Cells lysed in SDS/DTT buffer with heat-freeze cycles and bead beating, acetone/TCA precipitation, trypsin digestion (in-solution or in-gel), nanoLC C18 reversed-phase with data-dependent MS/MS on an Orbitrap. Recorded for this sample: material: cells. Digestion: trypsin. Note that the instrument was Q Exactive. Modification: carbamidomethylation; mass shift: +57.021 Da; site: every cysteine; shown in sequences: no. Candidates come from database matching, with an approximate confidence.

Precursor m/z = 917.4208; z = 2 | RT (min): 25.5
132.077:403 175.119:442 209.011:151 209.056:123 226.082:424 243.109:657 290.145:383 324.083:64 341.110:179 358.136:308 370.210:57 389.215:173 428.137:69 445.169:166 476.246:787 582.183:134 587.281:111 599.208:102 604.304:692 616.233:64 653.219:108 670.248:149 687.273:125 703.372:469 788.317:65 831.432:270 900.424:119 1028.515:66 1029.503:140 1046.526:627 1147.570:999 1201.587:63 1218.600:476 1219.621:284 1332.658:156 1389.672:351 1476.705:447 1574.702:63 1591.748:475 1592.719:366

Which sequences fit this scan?
NQDSGNATQSQVQSVDR (very high)

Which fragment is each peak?
175.119 (y1), 226.082 (b2-NH3), 243.109 (b2), 290.145 (y2), 341.110 (b3-NH3), 358.136 (b3), 389.215 (y3), 428.137 (b4-NH3), 445.169 (b4), 476.246 (y4), 587.281 (y5-NH3), 599.208 (b6-NH3), 604.304 (y5), 616.233 (b6), 670.248 (b7-NH3), 687.273 (b7), 703.372 (y6), 788.317 (b8), 831.432 (y7), 1028.515 (y9-H2O), 1029.503 (y9-NH3), 1046.526 (y9), 1147.570 (y10), 1201.587 (y11-NH3), 1218.600 (y11), 1332.658 (y12), 1389.672 (y13), 1476.705 (y14), 1574.702 (y15-NH3)

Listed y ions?
y1, y2, y3, y4, y5, y6, y7, y9, y10, y11, y12, y13 and y14.

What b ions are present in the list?
b2, b3, b4, b6, b7 and b8.